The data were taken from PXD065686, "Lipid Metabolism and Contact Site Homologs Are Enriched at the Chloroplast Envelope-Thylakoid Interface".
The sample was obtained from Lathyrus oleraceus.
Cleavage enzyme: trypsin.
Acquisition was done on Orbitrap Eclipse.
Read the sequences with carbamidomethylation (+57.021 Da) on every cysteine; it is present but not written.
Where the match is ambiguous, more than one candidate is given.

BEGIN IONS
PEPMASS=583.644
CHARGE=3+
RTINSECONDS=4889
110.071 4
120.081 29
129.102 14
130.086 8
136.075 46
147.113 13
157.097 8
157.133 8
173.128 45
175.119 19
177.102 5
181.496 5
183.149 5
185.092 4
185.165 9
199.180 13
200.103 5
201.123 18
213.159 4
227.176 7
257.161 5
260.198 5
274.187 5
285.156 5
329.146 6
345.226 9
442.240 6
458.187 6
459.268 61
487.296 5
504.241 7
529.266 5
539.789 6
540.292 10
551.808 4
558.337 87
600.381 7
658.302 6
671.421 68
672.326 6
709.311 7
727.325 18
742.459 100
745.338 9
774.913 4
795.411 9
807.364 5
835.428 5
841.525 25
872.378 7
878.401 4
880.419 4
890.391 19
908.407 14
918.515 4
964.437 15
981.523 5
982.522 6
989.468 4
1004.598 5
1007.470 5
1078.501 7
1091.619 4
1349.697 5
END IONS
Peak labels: 175.119 [y1+] | 274.187 [y2+] | 345.226 [y3+] | 459.268 [y4+] | 558.337 [y5+] | 671.421 [y6+] | 742.459 [y7+] | 841.525 [y8+] | 1004.598 [y9+] | 1091.619 [y10+] | 1349.697 [y12+] | 774.913 [y14++] | 201.123 [b2+] | 529.266 [b5+] | 658.302 [b6+] | 745.338 [b7+] | 908.407 [b8+] | 1007.470 [b9+] | 1078.501 [b10+] | 257.161 [y2-NH3+] | 442.240 [y4-NH3+] | 727.325 [b7-H2O+] | 890.391 [b8-H2O+] | 989.468 [b9-H2O+] | 173.128 [a2+] | 185.165 [int(LV-CO)] | 200.103 [int(AQ)] | 213.159 [int(LV)] | 285.156 [int(VNA)] | 329.146 [int(AQE)] | 458.187 [int(AQEE)] | 136.075 [immonium Y]
Proposed sequence: TVAQEESYVALVNAVR 0.99
Elemental formula: C76H125N21O26
Intensity explained: 72%
Bonds covered: 13 of 15
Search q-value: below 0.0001
Protein: Uncharacterized protein (KIW84_065625, A0A9D4WG32)